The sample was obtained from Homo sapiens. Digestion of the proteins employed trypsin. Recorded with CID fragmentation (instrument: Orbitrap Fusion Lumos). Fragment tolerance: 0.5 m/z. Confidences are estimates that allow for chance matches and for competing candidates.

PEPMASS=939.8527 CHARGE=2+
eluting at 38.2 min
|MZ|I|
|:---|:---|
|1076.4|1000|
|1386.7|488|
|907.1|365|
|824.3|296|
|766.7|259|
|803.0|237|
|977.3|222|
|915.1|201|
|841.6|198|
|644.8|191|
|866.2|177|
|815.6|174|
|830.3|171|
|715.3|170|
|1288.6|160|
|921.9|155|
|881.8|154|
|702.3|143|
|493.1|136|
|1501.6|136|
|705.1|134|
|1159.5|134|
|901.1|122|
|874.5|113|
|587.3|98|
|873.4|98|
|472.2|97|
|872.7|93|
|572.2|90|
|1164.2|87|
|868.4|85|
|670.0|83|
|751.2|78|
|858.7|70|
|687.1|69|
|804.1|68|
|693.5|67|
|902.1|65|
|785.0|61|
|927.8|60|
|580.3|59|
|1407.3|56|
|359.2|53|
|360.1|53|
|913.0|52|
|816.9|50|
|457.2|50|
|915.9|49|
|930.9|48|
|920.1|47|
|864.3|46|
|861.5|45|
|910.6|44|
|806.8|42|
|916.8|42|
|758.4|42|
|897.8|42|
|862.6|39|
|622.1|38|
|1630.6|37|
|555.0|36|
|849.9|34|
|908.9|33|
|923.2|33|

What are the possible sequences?
* (tmt)-ELDQDM(ox)VT(ph)EDEDD | very high, 99%

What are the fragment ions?
359.2 (b1) | 472.2 (b2) | 493.1 (y4) | 587.3 (b3) | 622.1 (y5) | 705.1 (y6-98) | 715.3 (b4) | 803.0 (y6) | 804.1 (y6 isotope) | 830.3 (b5) | 930.9 (precursor-18^2) | 977.3 (b6) | 1076.4 (b7) | 1159.5 (b8-98) | 1164.2 (y9) | 1288.6 (b9-98) | 1386.7 (b9) | 1407.3 (y11) | 1501.6 (b10) | 1630.6 (b11)

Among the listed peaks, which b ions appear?
b1, b2, b3, b4, b5, b6, b7, b9, b10 and b11.

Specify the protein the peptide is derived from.
Bromodomain adjacent to zinc finger domain protein 1A (BAZ1A, Q9NRL2), residues 724 to 736.